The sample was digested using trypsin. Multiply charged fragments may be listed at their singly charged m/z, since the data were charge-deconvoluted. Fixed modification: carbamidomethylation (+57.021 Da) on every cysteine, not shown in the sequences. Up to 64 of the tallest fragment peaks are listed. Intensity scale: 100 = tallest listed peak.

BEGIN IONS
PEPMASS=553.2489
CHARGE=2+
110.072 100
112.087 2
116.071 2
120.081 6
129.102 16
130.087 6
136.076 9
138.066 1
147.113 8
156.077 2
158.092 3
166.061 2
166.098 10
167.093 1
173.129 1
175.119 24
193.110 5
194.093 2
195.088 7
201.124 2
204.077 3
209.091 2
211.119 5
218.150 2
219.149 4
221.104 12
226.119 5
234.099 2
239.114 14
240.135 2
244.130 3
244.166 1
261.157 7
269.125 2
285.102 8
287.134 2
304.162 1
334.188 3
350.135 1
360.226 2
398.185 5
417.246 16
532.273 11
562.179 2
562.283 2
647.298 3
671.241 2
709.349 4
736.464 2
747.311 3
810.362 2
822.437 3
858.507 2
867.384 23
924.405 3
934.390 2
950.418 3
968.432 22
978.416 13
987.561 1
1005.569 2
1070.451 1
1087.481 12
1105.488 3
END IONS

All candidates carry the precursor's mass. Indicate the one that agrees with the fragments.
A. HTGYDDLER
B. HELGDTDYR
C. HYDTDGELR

A

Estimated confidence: 99%
Peaks accounted for: y1 at 175.119; y2 at 304.162; y3 at 417.246; y4 at 532.273; y5 at 647.298; y6 at 810.362; y7 at 867.384; y8 at 968.432; b2 at 239.114; y1-NH3 at 158.092; y2-NH3 at 287.134; y8-H2O at 950.418; b2-H2O at 221.104; b6-H2O at 671.241; a2 at 211.119; p at 1105.488; imm H at 110.072; imm R-NH3 at 112.087; imm Y at 136.076